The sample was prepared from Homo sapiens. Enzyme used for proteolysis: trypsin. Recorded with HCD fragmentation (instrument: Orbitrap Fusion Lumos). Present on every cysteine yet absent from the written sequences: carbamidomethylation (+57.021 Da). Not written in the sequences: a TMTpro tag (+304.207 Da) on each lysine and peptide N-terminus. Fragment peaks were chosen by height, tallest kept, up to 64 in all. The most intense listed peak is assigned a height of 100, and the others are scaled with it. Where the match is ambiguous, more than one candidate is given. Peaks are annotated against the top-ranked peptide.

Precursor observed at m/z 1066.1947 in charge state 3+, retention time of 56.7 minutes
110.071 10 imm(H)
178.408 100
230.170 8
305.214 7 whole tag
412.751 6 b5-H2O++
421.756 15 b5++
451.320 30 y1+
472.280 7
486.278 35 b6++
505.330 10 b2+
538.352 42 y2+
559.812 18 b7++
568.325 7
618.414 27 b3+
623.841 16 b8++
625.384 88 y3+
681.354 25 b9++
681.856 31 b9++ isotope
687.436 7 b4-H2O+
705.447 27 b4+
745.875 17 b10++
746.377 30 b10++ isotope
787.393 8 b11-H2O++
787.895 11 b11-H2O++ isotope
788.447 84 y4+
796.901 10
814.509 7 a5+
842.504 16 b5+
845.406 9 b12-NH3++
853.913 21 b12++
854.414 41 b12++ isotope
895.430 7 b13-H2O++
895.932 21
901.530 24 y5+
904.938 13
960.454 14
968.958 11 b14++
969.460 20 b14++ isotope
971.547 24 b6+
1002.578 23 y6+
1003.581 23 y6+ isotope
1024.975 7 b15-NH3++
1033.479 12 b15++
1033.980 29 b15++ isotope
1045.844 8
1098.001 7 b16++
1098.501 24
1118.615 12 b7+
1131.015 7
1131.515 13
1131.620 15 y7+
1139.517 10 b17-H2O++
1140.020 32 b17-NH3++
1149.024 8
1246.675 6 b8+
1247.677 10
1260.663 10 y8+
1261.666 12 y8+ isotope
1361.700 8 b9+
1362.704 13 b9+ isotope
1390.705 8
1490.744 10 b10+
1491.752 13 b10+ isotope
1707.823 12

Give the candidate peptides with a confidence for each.
- SLLSHEFQDETDTEEETLYSSK	high, 99%

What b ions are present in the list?
b2, b3, b4, b5, b6, b7, b8, b9, b10, b12, b14, b15 and b16.

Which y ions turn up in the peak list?
y1, y2, y3, y4, y5, y6, y7 and y8.